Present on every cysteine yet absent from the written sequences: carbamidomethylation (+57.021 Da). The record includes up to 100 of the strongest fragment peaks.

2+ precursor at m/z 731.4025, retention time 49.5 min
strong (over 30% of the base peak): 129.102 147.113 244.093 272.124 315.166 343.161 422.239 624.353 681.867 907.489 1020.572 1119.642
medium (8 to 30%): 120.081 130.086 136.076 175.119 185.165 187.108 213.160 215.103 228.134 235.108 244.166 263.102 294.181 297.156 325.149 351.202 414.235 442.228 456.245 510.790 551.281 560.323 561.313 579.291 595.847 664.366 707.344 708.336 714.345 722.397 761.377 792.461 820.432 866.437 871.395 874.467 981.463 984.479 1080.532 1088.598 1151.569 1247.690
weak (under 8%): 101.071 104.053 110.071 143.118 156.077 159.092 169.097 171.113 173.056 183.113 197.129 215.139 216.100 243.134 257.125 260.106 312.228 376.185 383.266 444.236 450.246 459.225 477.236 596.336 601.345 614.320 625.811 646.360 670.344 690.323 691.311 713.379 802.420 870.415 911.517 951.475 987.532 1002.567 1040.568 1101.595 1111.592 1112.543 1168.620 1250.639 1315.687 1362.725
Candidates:
1) VDGAVLDKLEAGFK (prob. 99%)
Theoretical neutral mass: 1460.7875 Da
Matched intensity: 70%
Bond coverage: 13 of 13
Source protein: arginine kinase (PSYICH_LOCUS4145, A0A9P0CNS8)
Position in protein: 2-15
Taxon: Psylliodes chrysocephalus
Neutral mass: 1460.790 Da
Order taken from the database: none
Interpreted peaks:
343.161 b4
1020.572 y9
624.353 y12++
907.489 y8
681.867 y13++
272.124 b3
244.093 int DGA
422.239 y4
1119.642 y10
315.166 a4
147.113 y1
129.102 y1-H2O
560.323 y10++
792.461 y7
120.081 immonium F
215.103 b2
664.366 y6
722.397 prec-H2O++
213.160 int VL
351.202 y3
442.228 b5
228.134 int GAV
130.086 y1-NH3
551.281 y5
1247.690 y12
185.165 int VL-CO
414.235 a5
294.181 y2
187.108 a2
510.790 y9++
325.149 b4-H2O
595.847 y11++
143.118 int AV-CO
1040.568 b10
171.113 int AV
670.344 b7
215.139 int LE-CO
1168.620 b12
1362.725 y13
1315.687 b13
1002.567 y9-H2O
173.056 int DG
243.134 int LE
1111.592 b11
911.517 b9
646.360 y6-H2O

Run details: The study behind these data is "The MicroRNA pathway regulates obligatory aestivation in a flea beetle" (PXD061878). In terms of species, the sample is from Psylliodes chrysocephalus. Experimental condition: material: whole body, adult females (pool of 4). Cleaved with trypsin. Instrument used: Q Exactive. Fragmentation used: HCD.